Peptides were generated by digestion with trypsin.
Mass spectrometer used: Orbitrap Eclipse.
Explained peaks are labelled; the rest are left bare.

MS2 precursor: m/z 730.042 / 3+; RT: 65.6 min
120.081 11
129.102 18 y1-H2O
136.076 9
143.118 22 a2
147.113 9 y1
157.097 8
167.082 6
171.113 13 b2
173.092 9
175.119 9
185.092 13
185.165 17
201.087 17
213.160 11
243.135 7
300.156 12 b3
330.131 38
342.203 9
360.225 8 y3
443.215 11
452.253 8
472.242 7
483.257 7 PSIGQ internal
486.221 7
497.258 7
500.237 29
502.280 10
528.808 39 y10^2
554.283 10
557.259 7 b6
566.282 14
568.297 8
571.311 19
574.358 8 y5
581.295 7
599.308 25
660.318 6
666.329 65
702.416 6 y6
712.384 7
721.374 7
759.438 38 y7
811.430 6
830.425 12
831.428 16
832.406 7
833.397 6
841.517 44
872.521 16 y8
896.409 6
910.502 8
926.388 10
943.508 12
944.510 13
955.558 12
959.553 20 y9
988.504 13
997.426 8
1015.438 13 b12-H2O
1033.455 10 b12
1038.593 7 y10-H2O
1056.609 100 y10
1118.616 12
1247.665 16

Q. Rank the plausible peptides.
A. AVEAGESGSSSAVPSIGQTINVK
Estimated confidence: 0.99
Further peaks fit a co-eluting peptide: VIEYNPGVSAVAIK, 2+, precursor 730.41. Ions: b2 = 213.160 | b3 = 342.203 | y9 = 841.517 | y10 = 955.558 | y12 = 1247.665